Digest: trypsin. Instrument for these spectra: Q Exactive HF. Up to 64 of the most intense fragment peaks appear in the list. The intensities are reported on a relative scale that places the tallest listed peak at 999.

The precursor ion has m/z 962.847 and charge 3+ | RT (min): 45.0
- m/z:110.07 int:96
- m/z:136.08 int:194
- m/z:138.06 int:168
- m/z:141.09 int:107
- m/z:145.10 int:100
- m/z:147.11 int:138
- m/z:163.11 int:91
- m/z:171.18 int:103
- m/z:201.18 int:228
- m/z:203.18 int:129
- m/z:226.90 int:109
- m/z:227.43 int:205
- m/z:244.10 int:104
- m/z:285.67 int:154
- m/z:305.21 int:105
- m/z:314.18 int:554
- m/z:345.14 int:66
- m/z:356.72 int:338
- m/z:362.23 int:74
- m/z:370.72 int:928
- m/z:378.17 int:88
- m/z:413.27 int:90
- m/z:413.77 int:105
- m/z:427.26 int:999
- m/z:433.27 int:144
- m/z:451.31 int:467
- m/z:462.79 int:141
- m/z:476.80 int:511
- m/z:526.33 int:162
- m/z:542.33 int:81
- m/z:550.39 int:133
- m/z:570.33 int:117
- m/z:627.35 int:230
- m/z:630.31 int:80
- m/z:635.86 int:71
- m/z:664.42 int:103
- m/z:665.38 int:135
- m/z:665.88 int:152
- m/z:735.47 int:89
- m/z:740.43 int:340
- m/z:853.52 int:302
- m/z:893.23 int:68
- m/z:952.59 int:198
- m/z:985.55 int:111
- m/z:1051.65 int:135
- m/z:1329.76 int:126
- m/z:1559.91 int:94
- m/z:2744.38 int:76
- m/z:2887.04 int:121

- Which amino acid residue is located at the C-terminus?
  The residue is lysine (K).

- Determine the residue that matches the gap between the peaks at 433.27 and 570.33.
  The two peaks differ by 137.06; this matches histidine (H), residue mass 137.06.

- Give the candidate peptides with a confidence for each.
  {"[+304.2054]-GAHGIIVVYDVTDQESYANVK[+304.2054]": 0.99}

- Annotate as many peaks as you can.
  immonium H at 110.07, immonium Y at 136.08, b3^2+ at 285.67, b4^2+ at 314.18, b1 at 362.23, b5^2+ at 370.72, VYD internal at 378.17, b6^2+ at 427.26, b2 at 433.27, y1 at 451.31, b7^2+ at 476.80, b8^2+ at 526.33, a3 at 542.33, y2 at 550.39, b3 at 570.33, b4 at 627.35, y3 at 664.42, b10^2+ at 665.38, b10^2+ isotope at 665.88, y4 at 735.47, b5 at 740.43, b6 at 853.52, b7 at 952.59, y6 at 985.55, b8 at 1051.65, b10 at 1329.76

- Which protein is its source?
  small monomeric GTPase (A0A8C2XUY1), residues 158 to 178; number of other genes with the same peptide: 2.

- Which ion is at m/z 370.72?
  m/z 370.72 is labelled b5^2+, which refers to the first 5 residues (GAHGI), charge 2+.

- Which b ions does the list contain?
  b1, b2, b3, b4, b5, b6, b7, b8 and b10.

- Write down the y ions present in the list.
  y1, y2, y3, y4 and y6.